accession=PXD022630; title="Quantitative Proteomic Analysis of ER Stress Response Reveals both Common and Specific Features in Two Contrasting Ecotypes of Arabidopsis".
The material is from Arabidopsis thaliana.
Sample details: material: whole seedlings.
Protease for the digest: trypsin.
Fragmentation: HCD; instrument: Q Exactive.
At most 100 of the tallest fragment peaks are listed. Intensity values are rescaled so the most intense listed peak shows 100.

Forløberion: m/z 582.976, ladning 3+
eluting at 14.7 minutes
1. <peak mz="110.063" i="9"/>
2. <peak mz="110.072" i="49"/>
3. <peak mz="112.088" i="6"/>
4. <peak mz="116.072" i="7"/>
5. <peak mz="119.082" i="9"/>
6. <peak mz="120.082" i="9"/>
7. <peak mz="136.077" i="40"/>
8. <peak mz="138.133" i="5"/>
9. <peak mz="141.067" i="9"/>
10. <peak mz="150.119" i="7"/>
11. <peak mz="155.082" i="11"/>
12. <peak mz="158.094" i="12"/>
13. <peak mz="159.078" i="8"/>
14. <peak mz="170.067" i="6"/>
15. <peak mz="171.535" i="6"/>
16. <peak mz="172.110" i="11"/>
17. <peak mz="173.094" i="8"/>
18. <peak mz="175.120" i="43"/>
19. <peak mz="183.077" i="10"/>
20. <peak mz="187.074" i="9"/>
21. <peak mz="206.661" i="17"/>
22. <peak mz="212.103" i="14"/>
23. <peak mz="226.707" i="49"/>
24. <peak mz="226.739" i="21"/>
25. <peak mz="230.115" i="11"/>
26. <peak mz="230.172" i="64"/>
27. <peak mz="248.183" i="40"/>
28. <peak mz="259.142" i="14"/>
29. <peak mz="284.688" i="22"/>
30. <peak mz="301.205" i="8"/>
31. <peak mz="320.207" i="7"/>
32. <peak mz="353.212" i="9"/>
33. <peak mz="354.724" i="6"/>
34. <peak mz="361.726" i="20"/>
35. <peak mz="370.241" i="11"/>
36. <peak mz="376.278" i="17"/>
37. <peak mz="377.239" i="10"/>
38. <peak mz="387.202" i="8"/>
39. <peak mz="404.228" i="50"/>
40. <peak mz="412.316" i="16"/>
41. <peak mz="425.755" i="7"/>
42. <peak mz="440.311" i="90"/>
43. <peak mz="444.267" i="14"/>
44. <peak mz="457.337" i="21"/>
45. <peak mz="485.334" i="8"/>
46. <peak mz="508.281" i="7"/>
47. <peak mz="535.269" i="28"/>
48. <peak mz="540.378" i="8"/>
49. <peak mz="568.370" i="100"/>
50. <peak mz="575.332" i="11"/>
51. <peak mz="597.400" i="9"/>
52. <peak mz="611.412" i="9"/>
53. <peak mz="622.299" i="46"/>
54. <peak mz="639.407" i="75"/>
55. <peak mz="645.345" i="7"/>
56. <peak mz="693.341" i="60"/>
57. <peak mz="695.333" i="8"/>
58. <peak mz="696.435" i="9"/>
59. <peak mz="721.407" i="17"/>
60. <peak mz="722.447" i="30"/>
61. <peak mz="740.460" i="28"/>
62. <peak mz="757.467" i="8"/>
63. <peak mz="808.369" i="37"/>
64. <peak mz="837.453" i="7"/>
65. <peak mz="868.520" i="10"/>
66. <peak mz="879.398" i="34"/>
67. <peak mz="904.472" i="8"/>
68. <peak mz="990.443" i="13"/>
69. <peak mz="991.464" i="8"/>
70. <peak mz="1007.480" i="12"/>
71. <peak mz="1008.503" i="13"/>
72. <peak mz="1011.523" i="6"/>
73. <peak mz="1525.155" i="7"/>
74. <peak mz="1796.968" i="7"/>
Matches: {"(tmt)-PLQATQADASMGATR": "secure, 99%"}
Chemical formula: C69[13C]4H124N21[15N]O25S
Intensity explained: 59%
Cleavages seen: 11 of 14
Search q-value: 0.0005
Observed mass: 1745.906 Da
Residues whose order the peaks leave open: P1-L2, G12-T14
Ions assigned:
175.120  y1+
404.228  y4+
535.269  y5+
622.299  y6+
693.341  y7+
808.369  y8+
879.398  y9+
440.311  b2+
568.370  b3+
639.407  b4+
740.460  b5+
868.520  b6+
158.094  y1-NH3+
259.142  y2-NH3+
387.202  y4-NH3+
990.443  y10-NH3+
722.447  b5-H2O+
412.316  a2+
540.378  a3+
611.412  a4+
141.067  internal AS-H2O
155.082  internal AT-H2O
159.078  internal AS
173.094  internal AT
187.074  internal AD
212.103  internal TQ-H2O
230.115  internal TQ
112.088  imm R-NH3
230.172  intact tag